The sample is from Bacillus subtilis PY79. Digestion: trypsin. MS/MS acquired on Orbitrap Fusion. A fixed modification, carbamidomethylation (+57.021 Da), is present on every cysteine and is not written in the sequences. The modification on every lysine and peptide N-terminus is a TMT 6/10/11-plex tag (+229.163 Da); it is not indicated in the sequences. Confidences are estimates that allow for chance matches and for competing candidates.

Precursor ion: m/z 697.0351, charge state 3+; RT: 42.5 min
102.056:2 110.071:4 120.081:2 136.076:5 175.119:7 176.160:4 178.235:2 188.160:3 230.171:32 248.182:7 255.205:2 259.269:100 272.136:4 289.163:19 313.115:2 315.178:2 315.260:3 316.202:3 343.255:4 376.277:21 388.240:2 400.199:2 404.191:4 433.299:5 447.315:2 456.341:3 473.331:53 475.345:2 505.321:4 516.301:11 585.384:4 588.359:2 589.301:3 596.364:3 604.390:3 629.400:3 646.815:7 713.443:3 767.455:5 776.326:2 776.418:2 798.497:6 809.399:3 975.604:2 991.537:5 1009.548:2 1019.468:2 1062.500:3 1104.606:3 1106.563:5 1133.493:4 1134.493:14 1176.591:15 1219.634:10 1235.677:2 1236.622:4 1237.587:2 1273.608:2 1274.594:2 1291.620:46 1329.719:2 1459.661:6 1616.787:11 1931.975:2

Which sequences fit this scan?
GTQPYREDDPLDPK (0.99)

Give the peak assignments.
376.277: y1
473.331: y2
588.359: y3
798.497: y5
388.240: b2
516.301: b3
776.418: b5
1176.591: b8
1291.620: b9
1616.787: b12
1273.608: b9-H2O
1274.594: b9-NH3
776.326: int PYREDD
102.056: imm E
136.076: imm Y
230.171: whole tag

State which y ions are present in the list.
y1, y2, y3 and y5.

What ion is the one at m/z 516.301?
The peak at m/z 516.301 is assigned to b3, which represents the first 3 residues (GTQ), charge 1+.

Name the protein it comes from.
Spore coat polysaccharide biosynthesis protein SpsK (spsK, P39631), residues 110 to 123.

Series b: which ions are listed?
b2, b3, b5, b8, b9 and b12.